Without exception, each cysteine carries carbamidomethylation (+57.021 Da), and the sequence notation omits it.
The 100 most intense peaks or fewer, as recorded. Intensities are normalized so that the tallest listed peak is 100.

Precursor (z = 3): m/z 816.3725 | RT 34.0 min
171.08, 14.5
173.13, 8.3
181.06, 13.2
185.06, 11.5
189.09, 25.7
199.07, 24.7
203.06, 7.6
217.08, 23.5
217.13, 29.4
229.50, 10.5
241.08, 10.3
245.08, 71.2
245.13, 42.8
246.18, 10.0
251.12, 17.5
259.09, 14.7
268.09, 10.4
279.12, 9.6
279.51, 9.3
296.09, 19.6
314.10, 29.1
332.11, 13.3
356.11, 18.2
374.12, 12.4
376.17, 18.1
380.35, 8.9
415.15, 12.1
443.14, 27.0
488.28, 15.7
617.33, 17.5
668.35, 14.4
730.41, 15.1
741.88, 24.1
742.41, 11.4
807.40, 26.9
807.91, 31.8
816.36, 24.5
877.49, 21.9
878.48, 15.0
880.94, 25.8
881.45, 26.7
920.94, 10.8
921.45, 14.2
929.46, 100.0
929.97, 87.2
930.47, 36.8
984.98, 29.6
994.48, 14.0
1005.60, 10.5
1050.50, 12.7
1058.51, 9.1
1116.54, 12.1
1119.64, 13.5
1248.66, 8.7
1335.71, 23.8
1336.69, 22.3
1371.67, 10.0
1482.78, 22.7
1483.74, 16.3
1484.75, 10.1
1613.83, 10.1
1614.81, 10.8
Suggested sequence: ESDEEPFMFSENKFLENQVK
Certainty: 0.99
Lower-ranked matches: none found
Mods: none
Calculated mass: 2446.0999 Da
Explained intensity: 76%
Bond coverage: 14 of 19
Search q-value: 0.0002
Neutral mass: 2446.096 Da
Order taken from the database: E1-S2, N12-K13, N17-Q18, V19-K20
Explained peaks: 185.06 [int. SD-H2O], 189.09 [a2], 199.07 [b2-H2O], 203.06 [int. SD], 217.08 [b2], 217.13 [int. PF-CO], 241.08 [int. EE-H2O], 245.08 [int. DE], 245.13 [int. PF], 246.18 [y2], 251.12 [int. FM-CO], 259.09 [int. EE], 279.12 [int. FM], 314.10 [b3-H2O], 332.11 [b3], 356.11 [int. DEE-H2O], 374.12 [int. DEE], 376.17 [int. PFM], 443.14 [b4-H2O], 488.28 [y4], 617.33 [y5], 668.35 [y11++], 730.41 [y6], 741.88 [y12++], 807.40 [y13++], 807.91 [y13++ M+1], 877.49 [y7], 880.94 [y14++], 920.94 [y15-NH3++], 921.45 [y15-NH3++ M+1], 929.46 [y15++], 929.97 [y15++ M+1], 930.47 [y15++ M+2], 984.98 [y16-H2O++], 1058.51 [y17++], 1119.64 [y9], 1248.66 [y10], 1335.71 [y11], 1482.78 [y12], 1613.83 [y13]

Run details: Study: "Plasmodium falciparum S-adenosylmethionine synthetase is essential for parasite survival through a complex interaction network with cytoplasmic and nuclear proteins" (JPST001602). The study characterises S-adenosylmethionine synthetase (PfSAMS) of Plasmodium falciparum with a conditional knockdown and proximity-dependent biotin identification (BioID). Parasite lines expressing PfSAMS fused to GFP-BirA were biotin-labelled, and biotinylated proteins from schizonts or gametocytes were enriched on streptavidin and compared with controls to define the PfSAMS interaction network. Experimental condition: organism: Plasmodium falciparum; strain: NF54; extract: streptavidin pull-down of biotinylated proteins; method: nanoLC-MS/MS Orbitrap Exploris 480 DDA positive mode. The enzyme used for digestion was trypsin. For these spectra the fragmentation method was HCD.